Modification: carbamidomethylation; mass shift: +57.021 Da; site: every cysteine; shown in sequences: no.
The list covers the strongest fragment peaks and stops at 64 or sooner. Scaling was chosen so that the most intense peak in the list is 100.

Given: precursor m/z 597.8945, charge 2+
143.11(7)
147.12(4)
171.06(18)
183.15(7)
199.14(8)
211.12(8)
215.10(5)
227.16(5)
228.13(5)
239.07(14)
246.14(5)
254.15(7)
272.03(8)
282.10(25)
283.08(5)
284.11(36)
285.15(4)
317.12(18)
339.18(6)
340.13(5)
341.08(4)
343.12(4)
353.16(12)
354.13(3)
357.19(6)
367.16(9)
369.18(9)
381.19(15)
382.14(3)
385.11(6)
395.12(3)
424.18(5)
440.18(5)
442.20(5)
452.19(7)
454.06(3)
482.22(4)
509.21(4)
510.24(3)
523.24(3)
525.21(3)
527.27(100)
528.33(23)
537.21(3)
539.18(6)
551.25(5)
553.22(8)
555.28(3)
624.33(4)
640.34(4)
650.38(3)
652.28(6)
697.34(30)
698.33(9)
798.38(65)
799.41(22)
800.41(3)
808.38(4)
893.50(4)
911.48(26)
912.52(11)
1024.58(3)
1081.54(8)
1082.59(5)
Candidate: IGLLTGIPIAVK
Est. probability: 0.99
Mods: none
Monoisotopic mass: 1193.7747 Da
Precursor mass error: -0.2 ppm
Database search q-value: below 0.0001
Protein match: Glutamyl-tRNA(Gln) amidotransferase subunit A (gatA, Q113L8)
Protein positions: 64-75
Organism: Trichodesmium erythraeum
Observed mass: 1193.774 Da
Peak labels:
147.12 → y1
246.14 → y2
317.12 → y3
527.27 → y5
697.34 → y7
798.38 → y8
911.48 → y9
1024.58 → y10
1081.54 → y11
171.06 → b2
284.11 → b3
555.28 → b6
228.13 → y2-18
509.21 → y5-18
893.50 → y9-18
537.21 → b6-18
650.38 → b7-18
143.11 → a2
369.18 → a4
528.33 → y5 isotope
698.33 → y7 isotope
799.41 → y8 isotope
912.52 → y9 isotope
1082.59 → y11 isotope

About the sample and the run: Organism of origin: Trichodesmium erythraeum IMS101. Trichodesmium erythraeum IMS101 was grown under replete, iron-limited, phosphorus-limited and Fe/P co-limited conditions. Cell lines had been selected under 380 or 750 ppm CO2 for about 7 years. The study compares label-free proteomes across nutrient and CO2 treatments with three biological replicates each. Recorded for this sample: strain: IMS101. The digestion used trypsin. Mass spectrometer: Orbitrap Fusion. Fragment masses are of low resolution, good to about 0.5 m/z.